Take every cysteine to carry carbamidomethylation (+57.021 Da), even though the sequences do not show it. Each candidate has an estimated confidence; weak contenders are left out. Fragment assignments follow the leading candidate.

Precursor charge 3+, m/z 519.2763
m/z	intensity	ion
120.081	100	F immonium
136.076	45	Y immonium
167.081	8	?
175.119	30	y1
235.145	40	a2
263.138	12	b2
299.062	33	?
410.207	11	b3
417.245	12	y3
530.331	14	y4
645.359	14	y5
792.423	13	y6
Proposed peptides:
1. YVFAPSVFDILER (confidence 0.99)
Modified residues: none | Formula: C75H110N16O20 | Calculated monoisotopic mass: 1554.8082 Da | Error: -0.7 ppm | Intensity explained: 88% | Order not fixed by the main ion series: Y1-V2, A4-V7, L11-E12

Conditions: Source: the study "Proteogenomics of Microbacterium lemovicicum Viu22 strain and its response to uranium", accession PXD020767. Biological source: Microbacterium sp. LEw-1055. Sample details: strain: Viu22. Proteins were subjected to digestion with trypsin. Measurements were performed with Q Exactive HF as the instrument.